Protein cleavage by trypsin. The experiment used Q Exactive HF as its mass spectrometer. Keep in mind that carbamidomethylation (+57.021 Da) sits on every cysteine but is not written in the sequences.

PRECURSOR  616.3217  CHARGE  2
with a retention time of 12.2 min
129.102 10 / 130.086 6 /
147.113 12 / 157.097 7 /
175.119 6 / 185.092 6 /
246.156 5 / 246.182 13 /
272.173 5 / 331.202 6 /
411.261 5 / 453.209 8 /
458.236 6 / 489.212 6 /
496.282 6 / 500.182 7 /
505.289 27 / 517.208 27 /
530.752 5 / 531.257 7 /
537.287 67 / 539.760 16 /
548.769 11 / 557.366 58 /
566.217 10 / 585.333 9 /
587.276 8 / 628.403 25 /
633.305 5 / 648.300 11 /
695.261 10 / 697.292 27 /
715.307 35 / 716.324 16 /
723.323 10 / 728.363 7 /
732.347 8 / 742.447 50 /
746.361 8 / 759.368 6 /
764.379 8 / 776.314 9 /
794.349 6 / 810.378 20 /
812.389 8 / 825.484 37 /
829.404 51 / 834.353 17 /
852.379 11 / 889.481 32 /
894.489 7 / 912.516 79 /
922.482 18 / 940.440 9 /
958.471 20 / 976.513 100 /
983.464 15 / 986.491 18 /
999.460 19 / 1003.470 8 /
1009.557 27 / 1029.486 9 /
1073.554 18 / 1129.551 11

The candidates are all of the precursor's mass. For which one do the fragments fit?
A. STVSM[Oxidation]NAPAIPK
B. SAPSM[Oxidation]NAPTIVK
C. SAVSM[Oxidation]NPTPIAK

Option B.

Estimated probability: 0.99
Annotation: 129.102 -> y1-H2O | 130.086 -> y1-NH3 | 147.113 -> y1 | 246.182 -> y2 | 411.261 -> int(PTIV) | 505.289 -> y10-CH4SO++ | 517.208 -> int(PSM[Oxidation]NA) | 537.287 -> y10++ | 557.366 -> y5 | 628.403 -> y6 | 742.447 -> y7 | 825.484 -> y8-CH4SO | 889.481 -> y8 | 912.516 -> y9-CH4SO | 976.513 -> y9